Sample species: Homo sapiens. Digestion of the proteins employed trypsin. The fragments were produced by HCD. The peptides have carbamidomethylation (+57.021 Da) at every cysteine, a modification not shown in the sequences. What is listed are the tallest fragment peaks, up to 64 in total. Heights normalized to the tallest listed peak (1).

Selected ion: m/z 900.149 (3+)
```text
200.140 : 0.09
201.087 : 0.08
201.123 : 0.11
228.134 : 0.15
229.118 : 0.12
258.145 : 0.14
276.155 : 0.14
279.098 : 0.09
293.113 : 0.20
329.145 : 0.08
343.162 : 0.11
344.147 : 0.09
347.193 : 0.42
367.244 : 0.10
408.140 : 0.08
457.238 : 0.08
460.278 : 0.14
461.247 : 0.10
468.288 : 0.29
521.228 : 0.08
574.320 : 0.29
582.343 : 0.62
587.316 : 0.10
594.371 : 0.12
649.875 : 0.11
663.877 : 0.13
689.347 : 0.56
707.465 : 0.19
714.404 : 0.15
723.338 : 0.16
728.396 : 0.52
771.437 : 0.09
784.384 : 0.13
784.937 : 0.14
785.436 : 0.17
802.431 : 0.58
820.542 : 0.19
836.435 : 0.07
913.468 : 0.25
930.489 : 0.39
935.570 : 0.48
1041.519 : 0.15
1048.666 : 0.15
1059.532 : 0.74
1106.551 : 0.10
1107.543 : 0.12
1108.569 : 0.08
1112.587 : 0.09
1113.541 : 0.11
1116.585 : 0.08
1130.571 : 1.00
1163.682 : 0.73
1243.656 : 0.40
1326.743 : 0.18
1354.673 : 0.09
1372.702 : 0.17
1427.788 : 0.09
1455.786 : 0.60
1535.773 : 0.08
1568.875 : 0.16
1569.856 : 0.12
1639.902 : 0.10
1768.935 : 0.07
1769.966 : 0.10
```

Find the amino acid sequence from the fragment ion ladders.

Neutral mass 2697.425 Da (precursor m/z 900.149, 3+).

From a start of water plus a proton (19.018), the y ions read from the C-terminal end:
y2 276.155: +257.137 = a gap that could be E + K, or R + T
y3 347.193: +71.038 = A
y4 460.278: +113.085 = L/I
y5 574.320: +114.042 = N
y6 689.347: +115.027 = D
y7 802.431: +113.084 = L/I
y8 930.489: +128.058 = Q
y9 1059.532: +129.043 = E
y10 1130.571: +71.039 = A
y11 1243.656: +113.085 = L/I
y12 1372.702: +129.046 = E
y13 1535.773: +163.071 = Y
Spacing between the final y ion and MH+: 1162.66 = a stretch of undetermined residues

Reading from the N-terminal end, the b series starts at a proton (1.007):
b? 367.244: +366.237 = a stretch of undetermined residues
b? 594.371: +227.127 = a gap that could be A + R, or L/I + N, or Q + V
b? 707.465: +113.094 = L/I
b? 820.542: +113.077 = L/I
b? 935.570: +115.028 = D
b? 1163.682: +228.112 = a gap that could be D + L/I, or E + V, or M + P
b? 1326.743: +163.061 = Y
b? 1455.786: +129.043 = E
b? 1568.875: +113.089 = L/I
b? 1639.902: +71.027 = A
b? 1768.935: +129.033 = E

The steps fix [366.237][227.127]LLD[228.112]YELAEQLDNLA[257.137], where a mass stands for residues that they leave open. Mass does not tell L from I, so L stands for either.

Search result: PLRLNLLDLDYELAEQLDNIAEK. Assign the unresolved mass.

Gap 366.237 -> PLR (366.238)
Gap 227.127 -> LN (227.127)
Gap 228.112 -> LD (228.111)
Gap 257.137 -> EK (257.138)
Its calculated mass is 2697.423 Da, and the precursor gives 2697.425.

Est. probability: 0.99
Matched peaks: int LN-CO at 200.140, int AE at 201.087, int LD-CO at 201.123, int LN at 228.134, int LD at 229.118, y2-H2O+ at 258.145, y2+ at 276.155, int DY at 279.098, int YE at 293.113, int AEQ at 329.145, int LDN at 343.162, int DLD at 344.147, y3+ at 347.193, b3+ at 367.244, int DYE at 408.140, y8-NH3++ at 457.238, y4+ at 460.278, b8++ at 468.288, int LDYE at 521.228, y5+ at 574.320, b10++ at 582.343, b5+ at 594.371, b11++ at 663.877, y6+ at 689.347, b6+ at 707.465, b12++ at 728.396, b13++ at 784.937, b13++ M+1 at 785.436, y7+ at 802.431, b7+ at 820.542, y8-NH3+ at 913.468, y8+ at 930.489, b8+ at 935.570, y9-H2O+ at 1041.519, y9+ at 1059.532, y10-NH3+ at 1113.541, y10+ at 1130.571, b10+ at 1163.682, y11+ at 1243.656, b11+ at 1326.743, y12-H2O+ at 1354.673, y12+ at 1372.702, a12+ at 1427.788, b12+ at 1455.786, y13+ at 1535.773, b13+ at 1568.875, b14+ at 1639.902, b15+ at 1768.935